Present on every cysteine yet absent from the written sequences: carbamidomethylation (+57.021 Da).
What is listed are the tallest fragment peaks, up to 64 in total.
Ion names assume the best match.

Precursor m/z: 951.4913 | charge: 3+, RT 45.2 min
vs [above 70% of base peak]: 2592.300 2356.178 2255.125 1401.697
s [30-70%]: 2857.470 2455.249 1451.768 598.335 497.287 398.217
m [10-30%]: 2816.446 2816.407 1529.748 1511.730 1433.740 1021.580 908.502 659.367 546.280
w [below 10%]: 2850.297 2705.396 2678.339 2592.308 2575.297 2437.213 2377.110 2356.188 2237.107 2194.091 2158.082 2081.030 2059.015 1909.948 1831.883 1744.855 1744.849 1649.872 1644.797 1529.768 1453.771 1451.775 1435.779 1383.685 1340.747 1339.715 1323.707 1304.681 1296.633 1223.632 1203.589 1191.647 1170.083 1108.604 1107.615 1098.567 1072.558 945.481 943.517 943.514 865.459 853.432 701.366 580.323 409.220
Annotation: 2592.30 [y23]; 2255.13 [y20]; 2356.18 [y21]; 1401.70 [y12]; 598.34 [b5]; 2455.25 [y22]; 1451.77 [b13]; 497.29 [b4]; 398.22 [b3]; 546.28 [y4]; 659.37 [y5]; 1021.58 [b9]; 1511.73 [y13-H2O]; 1529.75 [y13]; 1433.74 [b13-H2O]; 908.50 [b8]; 1191.65 [b11-H2O]; 1203.59 [y10]; 1072.56 [y9]; 2237.11 [y20-H2O]; 943.51 [y8]; 2575.30 [y23-NH3]; 1170.08 [y21-NH3^2]; 2081.03 [b19]; 1323.71 [b12]; 1383.69 [y12-H2O]; 2705.40 [y24]; 2194.09 [b20]; 1744.85 [y15]; 409.22 [y3]; 1108.60 [b10]; 2437.21 [y22-H2O]; 2059.02 [y18]; 1831.88 [y16]; 945.48 [precursor-H2O^3]; 1909.95 [b17]; 580.32 [b5-H2O]; 2678.34 [b24]; 1649.87 [b15]; 2158.08 [y19]
Leading candidate: FIHVTPVNLSTNQPTMQ[Deamidated]GNIIHAYR 0.98
Formula: C127H198N36O37S; Theoretical neutral mass: 2851.4439 Da; Matched intensity: 82%; Source protein: T9SS C-terminal target domain-containing protein (D1632_03715, A0A3M7LG42); Taxon: Chryseobacterium nematophagum; Neutral mass: 2851.452 Da

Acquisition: Derived from Chryseobacterium nematophagum. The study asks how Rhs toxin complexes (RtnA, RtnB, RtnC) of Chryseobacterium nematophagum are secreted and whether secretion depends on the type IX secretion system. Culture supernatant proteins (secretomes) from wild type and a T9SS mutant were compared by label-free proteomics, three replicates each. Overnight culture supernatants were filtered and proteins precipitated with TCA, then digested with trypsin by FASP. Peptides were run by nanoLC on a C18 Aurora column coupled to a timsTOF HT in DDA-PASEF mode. Sample conditions: material: culture supernatant (secreted proteins); genotype: wild type; time: overnight culture; extract: TCA precipitation. Protein digestion was performed with trypsin. Tandem mass spectra were obtained on timsTOF HT.